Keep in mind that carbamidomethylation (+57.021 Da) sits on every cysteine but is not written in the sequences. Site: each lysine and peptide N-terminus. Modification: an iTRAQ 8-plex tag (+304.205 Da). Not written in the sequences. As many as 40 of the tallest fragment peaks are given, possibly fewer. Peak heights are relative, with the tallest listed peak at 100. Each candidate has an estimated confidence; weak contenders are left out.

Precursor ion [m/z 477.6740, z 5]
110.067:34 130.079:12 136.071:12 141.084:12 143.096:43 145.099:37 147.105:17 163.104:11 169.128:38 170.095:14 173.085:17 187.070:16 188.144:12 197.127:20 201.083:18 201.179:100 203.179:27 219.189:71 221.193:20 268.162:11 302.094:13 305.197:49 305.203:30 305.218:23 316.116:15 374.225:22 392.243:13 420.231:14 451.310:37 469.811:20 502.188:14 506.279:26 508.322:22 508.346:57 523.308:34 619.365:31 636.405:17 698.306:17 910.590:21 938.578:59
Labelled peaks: 938.578: b3, 508.346: y2, 451.310: y1, 619.365: y3-17, 506.279: b2, 910.590: a3, 636.405: y3, 392.243: b1, 302.094: int DAD, 268.162: int PVA
Peptide: SNKPVAEDADIQGK
Probability: 90%
Competing matches: none
PTMs: only the fixed ones
Formula: C82[13C]21H174N27[15N]3O33
Mass error: -5.8 ppm
Explained intensity: 26%
Bonds covered: 6 of 13
Measured neutral mass: 2383.334 Da
Order not shown by the fragments: P4-I11

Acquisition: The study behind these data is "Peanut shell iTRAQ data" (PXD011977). The sample was taken from Arachis hypogaea. Protease: trypsin. Which instrument? TripleTOF 5600.